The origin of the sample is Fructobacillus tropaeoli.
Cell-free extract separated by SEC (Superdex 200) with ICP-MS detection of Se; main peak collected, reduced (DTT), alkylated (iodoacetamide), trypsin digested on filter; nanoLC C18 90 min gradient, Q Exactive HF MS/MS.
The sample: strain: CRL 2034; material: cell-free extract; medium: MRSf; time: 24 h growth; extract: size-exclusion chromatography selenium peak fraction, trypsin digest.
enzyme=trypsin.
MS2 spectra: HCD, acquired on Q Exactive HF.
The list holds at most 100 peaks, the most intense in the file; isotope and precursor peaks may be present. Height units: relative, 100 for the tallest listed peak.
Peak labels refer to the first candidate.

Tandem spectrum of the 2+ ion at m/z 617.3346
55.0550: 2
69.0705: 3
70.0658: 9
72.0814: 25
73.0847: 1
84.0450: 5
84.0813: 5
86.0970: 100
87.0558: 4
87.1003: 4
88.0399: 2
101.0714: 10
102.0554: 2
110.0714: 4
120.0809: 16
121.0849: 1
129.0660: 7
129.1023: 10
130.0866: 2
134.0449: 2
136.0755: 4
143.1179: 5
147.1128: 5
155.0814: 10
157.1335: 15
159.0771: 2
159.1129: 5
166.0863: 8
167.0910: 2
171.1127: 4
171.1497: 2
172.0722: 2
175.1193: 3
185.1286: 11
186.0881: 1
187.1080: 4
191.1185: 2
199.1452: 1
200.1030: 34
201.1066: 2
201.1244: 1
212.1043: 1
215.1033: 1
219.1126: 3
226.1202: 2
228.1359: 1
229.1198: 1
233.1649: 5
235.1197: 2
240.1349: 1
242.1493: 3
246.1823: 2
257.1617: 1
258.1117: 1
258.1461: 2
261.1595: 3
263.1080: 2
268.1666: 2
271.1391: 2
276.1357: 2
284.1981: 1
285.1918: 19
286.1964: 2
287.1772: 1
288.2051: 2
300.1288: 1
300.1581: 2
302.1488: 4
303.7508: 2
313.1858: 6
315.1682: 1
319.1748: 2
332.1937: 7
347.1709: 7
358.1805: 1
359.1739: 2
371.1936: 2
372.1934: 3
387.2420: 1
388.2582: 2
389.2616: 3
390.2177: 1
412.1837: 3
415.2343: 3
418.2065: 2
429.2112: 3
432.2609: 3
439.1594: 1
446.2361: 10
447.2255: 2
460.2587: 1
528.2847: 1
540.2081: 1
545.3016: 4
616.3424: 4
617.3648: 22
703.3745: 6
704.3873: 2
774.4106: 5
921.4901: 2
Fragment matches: 86.0970 Imm-L/I; 200.1030 b(3); 72.0814 Imm-V; 285.1918 a(4); 120.0809 Imm-F; 157.1335 int(AI-CO); 185.1286 int(AI); 129.1023 y(1)-H2O; 101.0714 a(2); 446.2361 y(4); 129.0660 b(2); 332.1937 y(3); 703.3745 y(7); 313.1858 b(4); 84.0450 Imm-Q-NH3; 774.4106 y(8); 84.0813 Imm-K-NH3; 143.1179 int(AV-CO); 147.1128 y(1); 233.1649 int(IF-CO); 87.1003 Imm-L/I isotope; 545.3016 y(5); 87.0558 Imm-N; 171.1127 int(AV); 242.1493 int(GAI); 429.2112 y(4)-NH3; 261.1595 int(IF); 219.1126 int(FA); 432.2609 a(5); 271.1391 int(VNG); 130.0866 y(1)-NH3; 258.1461 y(2)-NH3; 286.1964 a(4) isotope; 159.0771 int(AS); 300.1581 y(6)-NH3(2+); 191.1185 int(FA-CO); 201.1066 b(3) isotope; 172.0722 int(NG); 300.1288 int(NGQ); 73.0847 Imm-V isotope; 315.1682 y(3)-NH3; 121.0849 Imm-F isotope; 257.1617 y(2)-H2O; 186.0881 int(GQ); 460.2587 b(5)
Leading candidate: AGAIFASAVNGQK - 99%
Precursor error: +2.7 ppm; Bonds covered: 9 of 12; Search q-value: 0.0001; Measured neutral mass: 1232.655 Da